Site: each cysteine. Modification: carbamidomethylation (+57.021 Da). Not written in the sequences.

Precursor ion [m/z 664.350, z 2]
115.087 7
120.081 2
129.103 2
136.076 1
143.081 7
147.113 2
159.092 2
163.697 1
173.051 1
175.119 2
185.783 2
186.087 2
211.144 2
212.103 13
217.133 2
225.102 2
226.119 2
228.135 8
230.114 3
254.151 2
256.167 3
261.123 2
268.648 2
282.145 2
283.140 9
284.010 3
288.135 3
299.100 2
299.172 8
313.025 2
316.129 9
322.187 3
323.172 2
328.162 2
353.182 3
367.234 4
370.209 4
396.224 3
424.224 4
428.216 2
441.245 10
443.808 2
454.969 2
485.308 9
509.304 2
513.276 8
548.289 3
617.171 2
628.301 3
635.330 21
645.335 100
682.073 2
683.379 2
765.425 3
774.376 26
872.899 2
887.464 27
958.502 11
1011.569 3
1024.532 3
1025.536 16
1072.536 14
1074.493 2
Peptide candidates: {"AALNALQ[Deamidated]PPEFR": 0.90}
Modified residues: deamidation on Q7
Explained intensity: 61%
Bonds covered: 9 of 11
Order not fixed by the main ion series: P9-E10
Marked peaks:
| m/z | ion |
|---|---|
| 115.087 | a_2 |
| 120.081 | imm(F) |
| 143.081 | b_2 |
| 175.119 | y_1 |
| 186.087 | int. NA |
| 228.135 | int. LN |
| 256.167 | b_3 |
| 299.172 | int. ALN |
| 322.187 | y_2 |
| 353.182 | b_4-NH3 |
| 370.209 | b_4 |
| 424.224 | b_5-NH3 |
| 428.216 | int. NALQ[Deamidated] |
| 441.245 | b_5 |
| 548.289 | y_4 |
| 628.301 | y_5-NH3 |
| 645.335 | y_5 |
| 683.379 | b_7 |
| 774.376 | y_6 |
| 887.464 | y_7 |
| 958.502 | y_8 |
| 1072.536 | y_9 |

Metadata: Organism of origin: Homo sapiens. Proteolysis: trypsin. The technique used to fragment the peptides was HCD.